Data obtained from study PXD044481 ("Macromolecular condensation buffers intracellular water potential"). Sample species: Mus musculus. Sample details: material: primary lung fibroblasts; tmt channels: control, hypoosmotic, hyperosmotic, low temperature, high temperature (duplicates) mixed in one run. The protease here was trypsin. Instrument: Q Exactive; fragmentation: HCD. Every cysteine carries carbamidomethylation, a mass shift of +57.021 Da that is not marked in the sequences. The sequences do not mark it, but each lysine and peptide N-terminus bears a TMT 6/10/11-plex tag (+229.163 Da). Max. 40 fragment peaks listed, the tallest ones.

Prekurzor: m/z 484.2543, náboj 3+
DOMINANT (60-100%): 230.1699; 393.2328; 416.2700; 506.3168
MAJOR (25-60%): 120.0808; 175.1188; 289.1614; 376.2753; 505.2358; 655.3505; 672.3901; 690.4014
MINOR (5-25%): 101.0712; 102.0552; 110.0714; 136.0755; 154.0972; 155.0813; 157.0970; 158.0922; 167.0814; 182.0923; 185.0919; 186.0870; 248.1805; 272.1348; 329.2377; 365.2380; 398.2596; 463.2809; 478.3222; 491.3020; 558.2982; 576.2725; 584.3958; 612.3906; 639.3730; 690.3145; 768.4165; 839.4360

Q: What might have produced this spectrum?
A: YLPSANASENR (0.99)

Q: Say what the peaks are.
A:
m/z 102.0552: imm E
m/z 136.0755: imm Y
m/z 157.0970: internal PS-CO
m/z 158.0922: y1-NH3
m/z 167.0814: internal PS-H2O
m/z 175.1188: y1
m/z 185.0919: internal PS
m/z 186.0870: internal AN
m/z 230.1699: intact tag
m/z 272.1348: y2-NH3
m/z 289.1614: y2
m/z 365.2380: a1
m/z 393.2328: b1
m/z 478.3222: a2
m/z 505.2358: y4
m/z 506.3168: b2
m/z 576.2725: y5
m/z 672.3901: b4-H2O
m/z 690.3145: y6
m/z 690.4014: b4